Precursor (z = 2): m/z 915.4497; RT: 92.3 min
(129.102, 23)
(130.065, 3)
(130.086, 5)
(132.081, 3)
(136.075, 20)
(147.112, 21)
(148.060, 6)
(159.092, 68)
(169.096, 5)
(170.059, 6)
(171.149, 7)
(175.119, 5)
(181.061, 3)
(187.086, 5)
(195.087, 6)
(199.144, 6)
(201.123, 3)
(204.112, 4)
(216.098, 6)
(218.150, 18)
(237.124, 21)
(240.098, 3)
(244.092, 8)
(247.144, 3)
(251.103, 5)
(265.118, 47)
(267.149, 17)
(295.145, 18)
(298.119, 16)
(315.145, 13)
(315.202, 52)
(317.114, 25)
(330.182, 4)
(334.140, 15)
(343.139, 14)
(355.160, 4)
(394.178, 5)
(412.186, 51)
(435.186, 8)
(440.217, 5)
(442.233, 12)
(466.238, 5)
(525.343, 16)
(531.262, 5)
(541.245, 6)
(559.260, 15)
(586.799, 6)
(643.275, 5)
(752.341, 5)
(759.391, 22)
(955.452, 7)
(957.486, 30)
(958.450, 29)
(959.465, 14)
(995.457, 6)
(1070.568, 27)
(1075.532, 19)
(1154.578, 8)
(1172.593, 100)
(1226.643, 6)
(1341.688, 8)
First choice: SSWQDGVLGTNC(cam)PIPAK
Estimated probability: 99%
PTMs: carbamidomethylation on C12
Bond coverage: 8 of 16
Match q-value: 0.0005
Protein: Monocopper oxidase-like protein SKU5 (LOC100798971, I1MUX7)
Location: 93-109
Protein's organism: Glycine max
Order not fixed by the main ion series: S1-Q4, G6-V7, G9-C12, P13-I14
Matched peaks: [(129.102, "y1-H2O"), (130.086, "y1-NH3"), (147.112, "y1"), (159.092, "imm. W"), (201.123, "y2-NH3"), (218.150, "y2"), (315.202, "y3"), (343.139, "b3-H2O"), (525.343, "y5"), (957.486, "y9"), (1070.568, "y10"), (1226.643, "y12"), (1341.688, "y13")]

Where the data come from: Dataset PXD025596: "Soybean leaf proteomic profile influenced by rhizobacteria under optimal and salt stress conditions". Sample: Glycine max. Experimental condition: material: leaf; setting: growth chamber, vermiculite; time: 28 days after planting. The protease used was trypsin. The spectra were recorded on Q Exactive HF.